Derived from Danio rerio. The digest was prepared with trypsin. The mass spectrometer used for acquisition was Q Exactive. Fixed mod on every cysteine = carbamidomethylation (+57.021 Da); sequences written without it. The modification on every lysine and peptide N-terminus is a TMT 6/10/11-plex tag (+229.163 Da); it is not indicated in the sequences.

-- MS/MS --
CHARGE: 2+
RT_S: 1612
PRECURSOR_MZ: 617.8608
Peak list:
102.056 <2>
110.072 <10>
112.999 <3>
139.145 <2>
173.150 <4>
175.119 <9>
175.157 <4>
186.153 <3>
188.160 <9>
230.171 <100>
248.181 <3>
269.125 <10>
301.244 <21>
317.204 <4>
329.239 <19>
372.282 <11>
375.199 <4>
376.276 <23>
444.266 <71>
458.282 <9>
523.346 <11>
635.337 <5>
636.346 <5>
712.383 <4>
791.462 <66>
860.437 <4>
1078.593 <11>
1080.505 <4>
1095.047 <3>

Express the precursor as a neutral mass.
Mass (neutral) 1233.707 Da, computed as (m/z − 1.00728) × 2.

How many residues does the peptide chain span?
7 residues.

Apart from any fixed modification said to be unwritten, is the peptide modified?
No, none to report.

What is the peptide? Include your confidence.
VDPGNFK
Confidence in the match: probable, 95%

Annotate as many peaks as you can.
230.171 is whole tag, 269.125 is internal PGN, 301.244 is a1, 329.239 is b1, 376.276 is y1, 444.266 is b2, 523.346 is y2, 712.383 is b5, 791.462 is y5